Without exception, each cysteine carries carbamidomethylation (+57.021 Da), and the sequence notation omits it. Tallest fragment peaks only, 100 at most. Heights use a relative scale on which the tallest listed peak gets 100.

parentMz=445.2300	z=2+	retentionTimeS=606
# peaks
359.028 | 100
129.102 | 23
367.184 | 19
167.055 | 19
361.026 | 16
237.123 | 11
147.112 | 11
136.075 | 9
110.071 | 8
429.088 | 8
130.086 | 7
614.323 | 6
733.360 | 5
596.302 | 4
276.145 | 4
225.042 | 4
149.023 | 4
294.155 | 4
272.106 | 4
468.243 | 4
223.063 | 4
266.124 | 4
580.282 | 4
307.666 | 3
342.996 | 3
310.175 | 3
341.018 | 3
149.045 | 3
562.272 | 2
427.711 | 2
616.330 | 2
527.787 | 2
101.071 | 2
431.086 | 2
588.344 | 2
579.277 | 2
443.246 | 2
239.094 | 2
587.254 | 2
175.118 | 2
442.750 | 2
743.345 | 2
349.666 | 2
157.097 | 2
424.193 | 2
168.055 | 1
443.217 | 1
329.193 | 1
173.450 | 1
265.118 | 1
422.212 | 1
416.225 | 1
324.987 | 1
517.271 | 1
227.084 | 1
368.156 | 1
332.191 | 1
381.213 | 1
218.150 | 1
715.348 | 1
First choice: GVHQSAYK, 99%
Modifications: none; Elemental formula: C39H60N12O12; Precursor error: +0.1 ppm; Bond coverage: 6 of 7; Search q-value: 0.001; Protein match: Asparagine synthetase B [glutamine-hydrolyzing] (asnB, P22106); Residues: 547-554; Organism: Escherichia coli; Order not shown by the fragments: G1-V2
Peak assignments:
- 147.112: y1
- 310.175: y2
- 381.213: y3
- 468.243: y4
- 596.302: y5
- 733.360: y6
- 367.184: y6 2+
- 157.097: b2
- 294.155: b3
- 422.212: b4
- 580.282: b6
- 743.345: b7
- 130.086: y1-NH3
- 579.277: y5-NH3
- 715.348: y6-H2O
- 276.145: b3-H2O
- 562.272: b6-H2O
- 129.102: a2
- 424.193: int(HQSA)
- 101.071: imm. Q
- 110.071: imm. H
- 136.075: imm. Y

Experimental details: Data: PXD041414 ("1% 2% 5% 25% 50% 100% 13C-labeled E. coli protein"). Taxonomy: Escherichia coli. Experimental condition: material: cells; medium: M9 minimal medium with glucose; extract: TCA-acetone protein extract, FASP tryptic digest; treatment: 13C-glucose labelling; dose: 5% 13C atom abundance. The peptides come from proteins digested with trypsin. Instrument = Orbitrap Fusion; fragmentation = HCD.